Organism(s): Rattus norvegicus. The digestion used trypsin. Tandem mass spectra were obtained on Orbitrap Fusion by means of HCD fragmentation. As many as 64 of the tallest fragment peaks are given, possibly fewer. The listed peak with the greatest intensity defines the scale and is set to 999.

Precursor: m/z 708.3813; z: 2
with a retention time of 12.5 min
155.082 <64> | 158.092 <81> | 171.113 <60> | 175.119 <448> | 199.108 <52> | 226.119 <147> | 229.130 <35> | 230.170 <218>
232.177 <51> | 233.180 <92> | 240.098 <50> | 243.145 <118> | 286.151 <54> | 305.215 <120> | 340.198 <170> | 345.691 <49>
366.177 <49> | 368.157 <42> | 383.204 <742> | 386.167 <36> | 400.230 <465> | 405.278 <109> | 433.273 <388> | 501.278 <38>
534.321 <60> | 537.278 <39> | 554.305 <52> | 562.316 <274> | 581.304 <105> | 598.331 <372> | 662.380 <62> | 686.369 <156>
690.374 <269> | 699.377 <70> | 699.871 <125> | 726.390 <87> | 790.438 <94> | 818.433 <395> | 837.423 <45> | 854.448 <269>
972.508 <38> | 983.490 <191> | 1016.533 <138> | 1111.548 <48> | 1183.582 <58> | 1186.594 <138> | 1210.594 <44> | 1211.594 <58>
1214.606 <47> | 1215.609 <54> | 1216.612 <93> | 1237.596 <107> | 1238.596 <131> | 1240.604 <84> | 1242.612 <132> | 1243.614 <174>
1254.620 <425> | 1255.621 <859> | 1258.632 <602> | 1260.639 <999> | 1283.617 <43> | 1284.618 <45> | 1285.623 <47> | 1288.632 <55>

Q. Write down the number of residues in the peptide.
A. 10 amino acid residues.

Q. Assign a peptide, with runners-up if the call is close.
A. (+304.21)-QEQQPTPGAR
Confidence: very strong
Other possibilities: n/a

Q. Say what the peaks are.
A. 383.204 [y4-NH3], 400.230 [y4], 175.119 [y1], 818.433 [b4], 433.273 [b1], 598.331 [y6], 562.316 [b2], 854.448 [y8], 690.374 [b3], 983.490 [y9], 226.119 [int. QP], 1016.533 [b6], 699.871 [p-NH3 2+], 305.215 [intact tag], 405.278 [a1], 581.304 [y6-NH3], 790.438 [a4], 726.390 [y7], 158.092 [y1-NH3], 699.377 [p-H2O 2+], 155.082 [int. PG], 662.380 [a3], 171.113 [int. PT-CO], 534.321 [a2], 286.151 [y3-NH3], 199.108 [int. PT], 837.423 [y8-NH3], 368.157 [int. EQQ-H2O], 501.278 [y5], 386.167 [int. EQQ], 229.130 [y2-NH3]

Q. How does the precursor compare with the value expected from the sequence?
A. m/z (calc) = 708.3817; error = -0.6 ppm.